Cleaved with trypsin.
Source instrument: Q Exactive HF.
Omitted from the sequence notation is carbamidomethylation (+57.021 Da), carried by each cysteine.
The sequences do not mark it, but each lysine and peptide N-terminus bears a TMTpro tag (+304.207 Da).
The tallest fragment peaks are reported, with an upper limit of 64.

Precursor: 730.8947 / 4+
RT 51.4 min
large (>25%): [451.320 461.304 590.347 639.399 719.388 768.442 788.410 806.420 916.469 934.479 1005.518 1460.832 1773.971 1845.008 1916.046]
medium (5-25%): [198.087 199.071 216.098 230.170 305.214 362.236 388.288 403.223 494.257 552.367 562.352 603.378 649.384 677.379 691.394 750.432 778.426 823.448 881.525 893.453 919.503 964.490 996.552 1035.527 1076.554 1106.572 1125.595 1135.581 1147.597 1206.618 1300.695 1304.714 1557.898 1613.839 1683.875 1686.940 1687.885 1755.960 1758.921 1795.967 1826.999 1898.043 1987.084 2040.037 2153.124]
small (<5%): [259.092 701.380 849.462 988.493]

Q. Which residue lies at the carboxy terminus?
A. K (lysine).

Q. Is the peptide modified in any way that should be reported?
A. No reportable modification.

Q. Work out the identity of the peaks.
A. 451.32 is y1 +K, 552.37 is y2 +T, 639.40 is y3 +S, 768.44 is y4 +E, 881.53 is y5 +L, 996.55 is y6 +D, 1125.60 is y7 +E, 1557.90 is y8 +K, 1686.94 is y9 +E, 1773.97 is y10 +S, 1845.01 is y11 +A, 1916.05 is y12 +A, 1987.08 is y13 +A, 362.24 is b1 +G, 461.30 is b2 +V, 590.35 is b3 +E, 719.39 is b4 +E, 806.42 is b5 +S, 934.48 is b6 +Q, 1005.52 is b7 +A, 1076.55 is b8 +A, 1147.60 is b9 +A, 1795.97 is b12 +SEK, 2040.04 is b14 +ED, 2153.12 is b15 +L, 750.43 is y4-H2O, 1755.96 is y10-H2O, 1827.00 is y11-H2O, 1898.04 is y12-H2O, 701.38 is b4-H2O, 788.41 is b5-H2O, 916.47 is b6-H2O, 988.49 is b7-NH3, 562.35 is a3, 691.39 is a4, 778.43 is a5, 198.09 is int. SQ-H2O, 216.10 is int. SQ, 259.09 is int. EE, 649.38 is int. SEK, 677.38 is int. KED, 305.21 is intact tag

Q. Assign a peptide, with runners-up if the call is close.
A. GVEESQAAASEKEDLESTK (very strong, 99%)

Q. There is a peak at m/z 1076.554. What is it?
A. It is b8 at m/z 1076.554: the first 8 residues (GVEESQAA), charge 1+.

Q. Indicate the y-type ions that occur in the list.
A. y1, y2, y3, y4, y5, y6, y7, y8, y9, y10, y11, y12 and y13.